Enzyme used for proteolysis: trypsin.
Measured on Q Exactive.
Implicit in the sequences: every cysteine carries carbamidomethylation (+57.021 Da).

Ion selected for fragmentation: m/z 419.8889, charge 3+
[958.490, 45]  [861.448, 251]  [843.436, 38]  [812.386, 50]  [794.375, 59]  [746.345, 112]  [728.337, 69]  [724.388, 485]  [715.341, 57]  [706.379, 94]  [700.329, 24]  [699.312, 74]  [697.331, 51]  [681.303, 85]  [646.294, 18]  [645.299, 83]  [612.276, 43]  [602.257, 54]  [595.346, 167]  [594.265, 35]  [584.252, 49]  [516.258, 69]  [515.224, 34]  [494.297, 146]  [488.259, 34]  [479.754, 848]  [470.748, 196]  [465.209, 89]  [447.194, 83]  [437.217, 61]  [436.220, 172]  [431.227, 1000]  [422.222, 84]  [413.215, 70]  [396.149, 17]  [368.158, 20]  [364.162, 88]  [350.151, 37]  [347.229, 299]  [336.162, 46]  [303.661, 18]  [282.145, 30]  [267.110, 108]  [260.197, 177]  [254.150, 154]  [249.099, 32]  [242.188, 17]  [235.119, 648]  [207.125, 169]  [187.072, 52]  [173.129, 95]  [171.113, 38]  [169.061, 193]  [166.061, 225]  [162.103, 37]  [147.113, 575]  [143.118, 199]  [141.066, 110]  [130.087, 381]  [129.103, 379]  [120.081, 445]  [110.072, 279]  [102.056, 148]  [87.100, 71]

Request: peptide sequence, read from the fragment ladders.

Taking the precursor at m/z 419.8889 with its charge of 3+, we get a neutral mass of 1256.645 Da.

Starting from water plus a proton (19.018), the y series reads from the C-terminus:
y1 147.113: +128.095 = K
y2 260.197: +113.084 = L/I
y3 347.229: +87.032 = S
y4 494.297: +147.068 = F
y5 595.346: +101.049 = T
y6 724.388: +129.042 = E
y7 861.448: +137.060 = H
Last y ion to whole peptide (MH+): 396.20 = a stretch that the mass alone does not identify

From these steps alone: <396.20>HETFSLK. Each L may be isoleucine.

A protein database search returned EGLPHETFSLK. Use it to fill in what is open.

Gap 396.20 -> EGLP (396.201)
The peptide's calculated mass is 1256.640 Da.

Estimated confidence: almost certain
Assignments:
102.056,a(1)
110.072,imm(H)
120.081,imm(F)
129.103,y(1)-H2O
130.087,y(1)-NH3
143.118,int GL-CO
147.113,y(1)
169.061,b(2)-H2O
171.113,int GL
187.072,b(2)
207.125,int PH-CO
235.119,int PH
242.188,y(2)-H2O
249.099,int HE-H2O
260.197,y(2)
267.110,int HE
282.145,b(3)-H2O
347.229,y(3)
364.162,int PHE
368.158,int HET
422.222,y(7)-H2O²⁺
431.227,y(7)²⁺
465.209,int PHET
470.748,y(8)-H2O²⁺
479.754,y(8)²⁺
494.297,y(4)
515.224,int HETF
516.258,b(5)-H2O
595.346,y(5)
612.276,int PHETF
645.299,b(6)-H2O
699.312,int PHETFS
706.379,y(6)-H2O
724.388,y(6)
746.345,b(7)-H2O
843.436,y(7)-H2O
861.448,y(7)